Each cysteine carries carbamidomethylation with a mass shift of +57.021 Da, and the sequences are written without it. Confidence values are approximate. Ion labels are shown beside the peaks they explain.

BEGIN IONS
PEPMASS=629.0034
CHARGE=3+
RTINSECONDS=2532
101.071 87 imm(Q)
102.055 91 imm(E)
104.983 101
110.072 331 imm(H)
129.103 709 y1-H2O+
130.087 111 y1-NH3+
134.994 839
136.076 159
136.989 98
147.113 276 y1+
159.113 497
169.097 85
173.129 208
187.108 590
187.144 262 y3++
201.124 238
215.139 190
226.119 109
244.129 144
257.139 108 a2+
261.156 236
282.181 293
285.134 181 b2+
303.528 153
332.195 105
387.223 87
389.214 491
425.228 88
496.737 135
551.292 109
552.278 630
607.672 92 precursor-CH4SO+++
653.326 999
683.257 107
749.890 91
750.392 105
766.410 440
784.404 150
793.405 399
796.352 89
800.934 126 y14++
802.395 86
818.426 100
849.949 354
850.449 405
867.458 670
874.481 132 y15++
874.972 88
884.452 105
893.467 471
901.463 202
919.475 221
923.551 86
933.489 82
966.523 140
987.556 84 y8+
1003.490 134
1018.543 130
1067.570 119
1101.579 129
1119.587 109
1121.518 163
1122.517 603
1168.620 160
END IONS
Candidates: {"HFGVSNQKPM(+15.99)QIELLK": 0.90}
PTMs: oxidation on M10 | Formula: C84H137N23O24S | Theoretical neutral mass: 1883.9928 Da | Mass error: -2.3 ppm | Explained intensity: 17% | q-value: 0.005 | Precursor neutral mass: 1883.988 Da | Stretches of unproven order: G3-K8, P9-E13

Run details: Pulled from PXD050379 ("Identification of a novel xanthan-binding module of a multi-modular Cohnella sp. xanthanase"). Organism(s): Cohnella sp. Recorded for this sample: strain: 56 VKM B-36720; genome: JAZDQE000000000; material: culture supernatant (secretome); extract: in-gel tryptic digest. Digestion of the proteins employed trypsin. The mass spectrometer used was Q Exactive HF, with HCD as the fragmentation method.